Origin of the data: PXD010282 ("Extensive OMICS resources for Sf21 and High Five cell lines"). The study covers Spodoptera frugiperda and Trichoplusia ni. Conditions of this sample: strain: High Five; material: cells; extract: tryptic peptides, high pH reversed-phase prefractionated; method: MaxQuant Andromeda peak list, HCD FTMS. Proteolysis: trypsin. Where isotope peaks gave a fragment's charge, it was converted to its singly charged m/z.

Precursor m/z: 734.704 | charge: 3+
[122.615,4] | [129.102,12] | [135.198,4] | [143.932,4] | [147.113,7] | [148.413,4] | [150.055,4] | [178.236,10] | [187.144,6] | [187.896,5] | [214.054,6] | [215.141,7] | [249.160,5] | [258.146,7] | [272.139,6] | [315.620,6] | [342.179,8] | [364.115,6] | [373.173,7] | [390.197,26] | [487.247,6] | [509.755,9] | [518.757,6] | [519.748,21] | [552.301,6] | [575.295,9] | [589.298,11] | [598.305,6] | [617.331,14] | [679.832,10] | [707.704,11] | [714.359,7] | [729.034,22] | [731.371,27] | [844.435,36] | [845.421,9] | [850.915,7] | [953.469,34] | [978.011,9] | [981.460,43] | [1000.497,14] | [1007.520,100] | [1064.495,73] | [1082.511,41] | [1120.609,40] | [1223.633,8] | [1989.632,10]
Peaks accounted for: {"129.102": "y1-H2O", "147.113": "y1", "187.144": "int. TI-CO", "215.141": "int. TI", "258.146": "y2-H2O", "342.179": "int. INN", "364.115": "b3", "373.173": "y3-NH3", "390.197": "y3", "589.298": "b10-H2O^2", "598.305": "b10^2", "617.331": "y5", "679.832": "b11^2", "729.034": "prec-NH3^3", "731.371": "y6", "953.469": "a8", "981.460": "b8", "1007.520": "y8", "1064.495": "b9-H2O", "1082.511": "b9", "1120.609": "y9"}
Possible sequences: {"TM[+15.9949]DIRPNHTIYINNLNEK": 0.99}
Chemical formula: C94H152N28O31S | Theoretical neutral mass: 2201.0899 Da | Matched intensity: 69% | Backbone bonds with an ion: 9 of 17 | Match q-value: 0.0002